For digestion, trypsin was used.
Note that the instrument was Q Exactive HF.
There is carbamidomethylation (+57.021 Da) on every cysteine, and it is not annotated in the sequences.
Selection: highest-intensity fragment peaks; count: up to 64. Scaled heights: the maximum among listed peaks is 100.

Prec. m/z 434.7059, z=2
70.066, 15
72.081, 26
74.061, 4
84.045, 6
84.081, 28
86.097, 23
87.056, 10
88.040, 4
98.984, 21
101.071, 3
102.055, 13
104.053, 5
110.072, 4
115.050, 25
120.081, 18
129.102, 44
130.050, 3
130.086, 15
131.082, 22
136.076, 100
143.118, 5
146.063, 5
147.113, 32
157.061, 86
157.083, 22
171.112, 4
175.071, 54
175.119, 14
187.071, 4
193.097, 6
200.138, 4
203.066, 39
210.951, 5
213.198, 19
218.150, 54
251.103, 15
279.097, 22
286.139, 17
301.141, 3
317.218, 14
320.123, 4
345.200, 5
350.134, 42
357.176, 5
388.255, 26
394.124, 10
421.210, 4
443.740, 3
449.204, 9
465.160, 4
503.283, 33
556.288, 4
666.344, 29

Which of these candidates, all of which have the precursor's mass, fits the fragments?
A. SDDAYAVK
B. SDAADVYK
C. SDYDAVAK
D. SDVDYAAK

C - SDYDAVAK. Count of matched b and y ions: 4 for A, 3 for B, 7 for C and 4 for D.

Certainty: 0.99
Annotated peaks: imm Y = 136.076 | y2 = 218.150 | a2 = 175.071 | y1-H2O = 129.102 | YDA internal = 350.134 | b2 = 203.066 | y5 = 503.283 | y1 = 147.113 | y6 = 666.344 | imm K-NH3 = 84.081 | y4 = 388.255 | imm V = 72.081 | DY internal = 279.097 | DAV internal = 286.139 | y1-NH3 = 130.086 | DY-CO internal = 251.103 | y3 = 317.218 | DYD internal = 394.124 | YDAV internal = 449.204 | DAVA internal = 357.176 | AV-CO internal = 143.118 | y2-H2O = 200.138 | DYDA internal = 465.160 | DA internal = 187.071 | AV internal = 171.112 | imm D = 88.040